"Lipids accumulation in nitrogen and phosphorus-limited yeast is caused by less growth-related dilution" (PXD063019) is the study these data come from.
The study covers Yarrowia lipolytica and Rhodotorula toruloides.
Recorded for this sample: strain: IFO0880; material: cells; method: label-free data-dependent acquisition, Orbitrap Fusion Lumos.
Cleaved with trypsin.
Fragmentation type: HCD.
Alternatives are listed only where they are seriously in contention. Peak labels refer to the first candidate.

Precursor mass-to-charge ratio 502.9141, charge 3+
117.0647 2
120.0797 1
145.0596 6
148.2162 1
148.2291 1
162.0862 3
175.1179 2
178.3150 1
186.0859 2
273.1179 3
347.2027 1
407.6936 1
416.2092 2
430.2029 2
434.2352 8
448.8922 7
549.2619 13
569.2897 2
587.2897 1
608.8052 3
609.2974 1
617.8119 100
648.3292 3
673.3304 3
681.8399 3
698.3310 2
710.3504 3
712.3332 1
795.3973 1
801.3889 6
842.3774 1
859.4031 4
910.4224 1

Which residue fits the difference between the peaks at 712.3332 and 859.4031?
The observed gap, 147.0699, agrees with the residue mass of phenylalanine (F), 147.0684.

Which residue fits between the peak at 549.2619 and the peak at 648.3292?
The gap equals 99.0673 and corresponds to valine (V), which has a residue mass of 99.0684.

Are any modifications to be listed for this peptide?
No modifications to list.

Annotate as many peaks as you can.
{"y1+ +R": 175.12, "y3+ +AT": 347.20, "y4+ +S": 434.24, "y5+ +D": 549.26, "y6+ +V": 648.33, "y7+ +F": 795.40, "y8+ +D": 910.42, "y10++ +AR": 569.29, "y11++ +P": 617.81, "y12++ +Q": 681.84, "y13++ +G": 710.35, "b2+ +SG": 145.06, "b3+ +Q": 273.12, "b7+": 712.33, "b8+ +F": 859.40, "b8++": 430.20, "y11-H2O++": 608.81, "y11-NH3++": 609.30, "y12-NH3++": 673.33, "b8-NH3+": 842.38, "a2+": 117.06, "int. GQ": 186.09, "int. PARDF": 587.29, "immonium F": 120.08}

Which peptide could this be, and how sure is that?
SGQPARDFVDSATR (99%)

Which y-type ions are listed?
y1, y3, y4, y5, y6, y7, y8, y10, y11, y12 and y13.

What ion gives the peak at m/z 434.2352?
What appears at m/z 434.2352 is y4+, namely the last 4 residues (SATR), charge 1+.